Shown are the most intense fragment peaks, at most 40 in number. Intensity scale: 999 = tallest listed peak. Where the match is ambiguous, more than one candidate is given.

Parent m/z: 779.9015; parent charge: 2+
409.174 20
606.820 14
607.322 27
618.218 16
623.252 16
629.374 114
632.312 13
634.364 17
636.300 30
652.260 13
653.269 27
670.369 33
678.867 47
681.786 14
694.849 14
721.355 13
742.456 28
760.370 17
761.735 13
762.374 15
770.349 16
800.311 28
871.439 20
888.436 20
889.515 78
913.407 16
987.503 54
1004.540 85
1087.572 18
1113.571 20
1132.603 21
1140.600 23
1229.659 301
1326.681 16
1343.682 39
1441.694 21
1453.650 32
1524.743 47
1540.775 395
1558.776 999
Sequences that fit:
#1 QSNPQDFINNILR | 99%
Modified residues: none
Monoisotopic mass: 1557.7900 Da
Precursor mass error: -1.0 ppm
Bond coverage: 7 of 12
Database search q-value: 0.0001
Organism: Periconia digitata
Peptide ends: one end was not made by the enzyme
Order taken from the database: Q1-S2, N9-R13
What each peak is:
629.374 → y_5
742.456 → y_6
889.515 → y_7
1004.540 → y_8
1132.603 → y_9
1229.659 → y_10
1343.682 → y_11
987.503 → y_8-NH3
606.820 → y_10-NH3 2+
1326.681 → y_11-NH3
409.174 → b_4-H2O
652.260 → b_6-H2O
800.311 → b_7-NH3
913.407 → b_8-NH3
1558.776 → precursor

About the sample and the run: Species: Periconia digitata. Sample details: strain: Y3 (CNCM I-4278); material: mycelium. Protein digestion was performed with trypsin. The instrument was timsTOF Pro.